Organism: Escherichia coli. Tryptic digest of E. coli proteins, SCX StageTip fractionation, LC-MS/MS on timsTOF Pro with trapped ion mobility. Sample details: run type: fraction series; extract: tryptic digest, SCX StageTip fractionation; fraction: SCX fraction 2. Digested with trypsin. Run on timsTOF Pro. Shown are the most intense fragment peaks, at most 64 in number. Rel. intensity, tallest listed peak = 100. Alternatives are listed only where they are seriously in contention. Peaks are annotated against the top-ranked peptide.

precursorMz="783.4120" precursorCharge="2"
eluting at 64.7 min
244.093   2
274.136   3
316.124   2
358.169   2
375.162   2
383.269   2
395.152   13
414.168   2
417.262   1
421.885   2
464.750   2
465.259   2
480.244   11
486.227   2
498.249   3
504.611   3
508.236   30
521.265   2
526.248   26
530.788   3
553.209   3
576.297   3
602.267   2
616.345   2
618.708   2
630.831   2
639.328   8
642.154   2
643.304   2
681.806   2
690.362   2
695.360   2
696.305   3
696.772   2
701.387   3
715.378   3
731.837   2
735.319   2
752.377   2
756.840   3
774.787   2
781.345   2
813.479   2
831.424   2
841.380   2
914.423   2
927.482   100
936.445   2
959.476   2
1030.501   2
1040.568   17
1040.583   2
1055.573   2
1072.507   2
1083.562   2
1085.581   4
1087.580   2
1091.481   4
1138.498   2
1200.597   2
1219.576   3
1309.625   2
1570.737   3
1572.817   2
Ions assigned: int. EN at 244.09, b_4-H2O at 395.15, a_5 at 498.25, b_5-H2O at 508.24, b_5 at 526.25, b_6 at 639.33, y_6 at 701.39, y_8 at 927.48, y_9 at 1040.57
Matches:
1. (-17.03)-QDVSLLPENQQALK - 0.60